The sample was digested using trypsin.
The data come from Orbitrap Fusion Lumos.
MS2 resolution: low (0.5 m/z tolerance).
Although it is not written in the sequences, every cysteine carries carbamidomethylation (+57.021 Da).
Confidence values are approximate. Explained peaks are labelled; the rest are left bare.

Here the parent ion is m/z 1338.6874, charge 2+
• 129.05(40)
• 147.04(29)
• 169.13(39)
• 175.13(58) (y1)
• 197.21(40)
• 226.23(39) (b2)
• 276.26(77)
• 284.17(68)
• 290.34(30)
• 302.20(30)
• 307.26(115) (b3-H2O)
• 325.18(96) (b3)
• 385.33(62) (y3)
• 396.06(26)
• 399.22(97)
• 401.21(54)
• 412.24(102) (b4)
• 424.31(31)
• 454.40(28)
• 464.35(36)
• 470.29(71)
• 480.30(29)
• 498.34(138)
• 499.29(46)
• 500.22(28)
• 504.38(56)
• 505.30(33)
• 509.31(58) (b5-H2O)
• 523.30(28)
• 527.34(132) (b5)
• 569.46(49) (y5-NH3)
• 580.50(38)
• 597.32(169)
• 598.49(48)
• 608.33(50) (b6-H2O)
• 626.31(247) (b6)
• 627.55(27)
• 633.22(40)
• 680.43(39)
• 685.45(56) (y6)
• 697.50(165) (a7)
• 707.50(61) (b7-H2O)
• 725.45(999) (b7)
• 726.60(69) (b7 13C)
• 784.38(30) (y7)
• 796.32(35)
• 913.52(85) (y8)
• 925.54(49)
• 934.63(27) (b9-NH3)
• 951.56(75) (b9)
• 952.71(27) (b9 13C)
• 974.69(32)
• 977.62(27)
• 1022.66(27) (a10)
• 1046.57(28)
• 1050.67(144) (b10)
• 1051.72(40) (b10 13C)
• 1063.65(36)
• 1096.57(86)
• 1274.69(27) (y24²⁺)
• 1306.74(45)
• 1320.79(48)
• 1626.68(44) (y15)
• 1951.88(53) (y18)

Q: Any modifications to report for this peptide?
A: No modification to report.

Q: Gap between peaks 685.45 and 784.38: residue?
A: With a residue mass of 99.07, valine (V) matches the gap of 98.93.

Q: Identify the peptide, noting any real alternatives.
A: KPVSDVVPEVPVSGEEDEVVSNPLR - 99%

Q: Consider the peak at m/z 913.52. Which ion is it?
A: The peak at m/z 913.52 is the ion y8, which here means the last 8 residues (EVVSNPLR), charge 1+.

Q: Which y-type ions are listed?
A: y1, y3, y6, y7, y8, y15, y18 and y24.